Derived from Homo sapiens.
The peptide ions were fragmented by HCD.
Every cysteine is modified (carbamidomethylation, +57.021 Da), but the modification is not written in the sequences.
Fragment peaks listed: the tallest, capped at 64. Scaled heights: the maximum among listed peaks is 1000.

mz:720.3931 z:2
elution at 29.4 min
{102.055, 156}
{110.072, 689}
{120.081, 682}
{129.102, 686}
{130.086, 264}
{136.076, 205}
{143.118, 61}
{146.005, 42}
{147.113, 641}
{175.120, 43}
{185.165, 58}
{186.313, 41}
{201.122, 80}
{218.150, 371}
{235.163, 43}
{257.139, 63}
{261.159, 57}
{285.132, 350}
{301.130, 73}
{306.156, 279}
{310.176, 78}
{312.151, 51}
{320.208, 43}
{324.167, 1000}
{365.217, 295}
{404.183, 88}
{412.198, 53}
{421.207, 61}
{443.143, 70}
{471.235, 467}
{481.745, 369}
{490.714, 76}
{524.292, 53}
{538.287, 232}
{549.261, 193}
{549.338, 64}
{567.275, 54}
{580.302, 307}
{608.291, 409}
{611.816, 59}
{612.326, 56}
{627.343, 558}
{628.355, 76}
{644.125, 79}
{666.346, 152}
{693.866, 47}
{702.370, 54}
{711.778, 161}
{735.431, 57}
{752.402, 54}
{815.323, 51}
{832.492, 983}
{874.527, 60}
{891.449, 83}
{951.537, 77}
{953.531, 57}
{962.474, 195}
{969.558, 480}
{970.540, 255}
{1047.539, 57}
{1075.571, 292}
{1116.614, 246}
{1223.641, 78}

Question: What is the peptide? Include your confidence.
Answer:
1. SVHFHPSVALFAK, probability 99%

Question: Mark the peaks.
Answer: 324.17 -> b3; 832.49 -> y8; 110.07 -> imm H; 129.10 -> y1-H2O; 120.08 -> imm F; 147.11 -> y1; 627.34 -> y11²⁺; 969.56 -> y9; 471.24 -> b4; 608.29 -> b5; 218.15 -> y2; 481.75 -> b9²⁺; 285.13 -> internal-HF; 580.30 -> a5; 365.22 -> y3; 1075.57 -> b10; 306.16 -> b3-H2O; 130.09 -> y1-NH3; 1116.61 -> y10; 538.29 -> b10²⁺; 962.47 -> b9; 891.45 -> b8; 201.12 -> y2-NH3; 951.54 -> y9-H2O; 549.34 -> y5; 257.14 -> internal-HF-CO; 611.82 -> b11²⁺; 735.43 -> y7; 261.16 -> internal-LF

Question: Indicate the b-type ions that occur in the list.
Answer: b3, b4, b5, b8, b9, b10 and b11.

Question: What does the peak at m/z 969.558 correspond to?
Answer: m/z 969.558 is identified as y9, representing the last 9 residues (HPSVALFAK), charge 1+.

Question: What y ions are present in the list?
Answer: y1, y2, y3, y5, y7, y8, y9, y10 and y11.

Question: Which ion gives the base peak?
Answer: The signal at m/z 324.167 corresponds to b3, namely the first 3 residues (SVH), charge 1+.